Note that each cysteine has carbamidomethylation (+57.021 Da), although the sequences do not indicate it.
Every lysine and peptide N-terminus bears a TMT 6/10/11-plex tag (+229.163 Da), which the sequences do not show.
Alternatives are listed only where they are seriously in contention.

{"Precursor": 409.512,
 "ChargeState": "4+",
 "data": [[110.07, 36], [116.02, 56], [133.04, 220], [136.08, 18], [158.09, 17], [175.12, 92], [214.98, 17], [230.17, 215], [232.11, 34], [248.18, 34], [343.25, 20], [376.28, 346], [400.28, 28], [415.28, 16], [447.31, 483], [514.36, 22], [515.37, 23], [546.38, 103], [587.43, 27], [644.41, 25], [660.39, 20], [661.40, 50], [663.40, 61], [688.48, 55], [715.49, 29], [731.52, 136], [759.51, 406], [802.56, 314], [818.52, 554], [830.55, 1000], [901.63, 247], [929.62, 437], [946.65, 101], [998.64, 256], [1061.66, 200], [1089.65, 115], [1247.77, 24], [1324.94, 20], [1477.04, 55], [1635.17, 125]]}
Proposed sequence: KTAAVCVAK
Estimated confidence: 99%
Chemical formula: C64[13C]12H134N15[15N]3O18S; Calculated monoisotopic mass: 1634.0158 Da; Intensity explained: 71%; Bond coverage: 8 of 8; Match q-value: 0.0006; Stretches of unproven order: none
Labelled peaks:
ion	m/z
immonium C(cam)	133.04
intact tag	230.17
y1	376.28
y2	447.31
y3	546.38
b1	587.43
b2	688.48
a3	731.52
b3	759.51
a4	802.56
b4	830.55
a5	901.63
b5	929.62
a6	1061.66
b6	1089.65

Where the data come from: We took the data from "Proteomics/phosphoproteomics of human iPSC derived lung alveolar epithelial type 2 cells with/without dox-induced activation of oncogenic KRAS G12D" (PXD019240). Sample organism: Homo sapiens. Conditions of this sample: strain: iPSC line with NKX2-1 GFP and SFTPC tdTomato reporters; material: iPSC-derived alveolar epithelial type 2 cells; genotype: doxycycline-inducible KRAS G12D in AAVS1; extract: whole proteome; tmt mix: doxycycline vs vehicle. The proteins were cleaved with trypsin. Spectra were acquired on Q Exactive HF-X. Fragment peaks have been charge-reduced to 1+ wherever their charge could be determined.